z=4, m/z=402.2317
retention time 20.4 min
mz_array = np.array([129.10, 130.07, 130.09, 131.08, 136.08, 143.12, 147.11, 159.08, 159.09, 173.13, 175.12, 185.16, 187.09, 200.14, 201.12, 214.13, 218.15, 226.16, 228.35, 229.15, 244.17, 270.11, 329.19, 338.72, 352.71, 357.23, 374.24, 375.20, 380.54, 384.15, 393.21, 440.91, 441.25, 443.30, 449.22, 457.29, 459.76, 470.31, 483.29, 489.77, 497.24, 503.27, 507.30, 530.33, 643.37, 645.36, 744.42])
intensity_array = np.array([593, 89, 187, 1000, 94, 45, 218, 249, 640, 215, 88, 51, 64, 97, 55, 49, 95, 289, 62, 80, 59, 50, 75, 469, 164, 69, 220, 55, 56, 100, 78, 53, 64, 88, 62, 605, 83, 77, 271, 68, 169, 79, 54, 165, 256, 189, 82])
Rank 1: SASIRIPHVDSPKAK 99%
Modifications: none | Theoretical neutral mass: 1604.8998 Da | Backbone bonds with an ion: 9 of 14 | Source protein: Glutamine synthetase (glnA, A0A0H3C9D7) | Species: Caulobacter vibrioides | Observed mass: 1604.898 Da
Identified fragments:
y1-H2O 129.10
y1-NH3 130.09
a2 131.08
y1 147.11
b2 159.08
y2-H2O 200.14
y2-NH3 201.12
y2 218.15
internal-SIR 357.23
y8++ 441.25
y4 443.30
internal-PHVD 449.22
internal-SIRI 470.31
y13+++ 483.29
y9++ 489.77
y5 530.33
y6 645.36
y7 744.42

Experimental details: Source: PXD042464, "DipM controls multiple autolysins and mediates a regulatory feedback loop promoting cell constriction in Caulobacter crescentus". The biological source of the sample is Caulobacter vibrioides. The protein sample was treated with trypsin for digestion. The measurements used Q Exactive Plus as the mass spectrometer and HCD for fragmentation.